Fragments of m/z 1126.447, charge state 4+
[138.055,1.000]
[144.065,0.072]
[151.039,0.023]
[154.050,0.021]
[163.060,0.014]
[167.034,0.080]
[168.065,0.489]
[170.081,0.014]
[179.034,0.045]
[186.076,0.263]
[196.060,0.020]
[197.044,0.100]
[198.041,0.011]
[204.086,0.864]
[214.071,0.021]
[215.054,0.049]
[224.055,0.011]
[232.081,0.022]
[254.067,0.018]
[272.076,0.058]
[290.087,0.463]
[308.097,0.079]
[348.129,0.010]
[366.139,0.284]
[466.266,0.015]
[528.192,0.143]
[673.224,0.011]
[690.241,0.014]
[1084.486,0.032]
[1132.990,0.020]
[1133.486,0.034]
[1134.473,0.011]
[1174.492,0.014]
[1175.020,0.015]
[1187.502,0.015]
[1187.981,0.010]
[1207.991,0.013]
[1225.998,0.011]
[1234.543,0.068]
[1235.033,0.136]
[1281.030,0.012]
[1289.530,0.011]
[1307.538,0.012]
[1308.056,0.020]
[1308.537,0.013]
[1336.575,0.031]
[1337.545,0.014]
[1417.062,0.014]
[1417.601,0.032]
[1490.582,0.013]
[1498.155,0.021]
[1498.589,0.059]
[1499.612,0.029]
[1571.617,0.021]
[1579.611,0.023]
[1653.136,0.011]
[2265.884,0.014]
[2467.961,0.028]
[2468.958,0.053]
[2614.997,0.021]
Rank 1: no reliable match

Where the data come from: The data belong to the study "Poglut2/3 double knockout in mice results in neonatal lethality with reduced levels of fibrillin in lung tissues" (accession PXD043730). The sample comes from Mus musculus. Cleaved with trypsin. Acquisition: HCD on Q Exactive.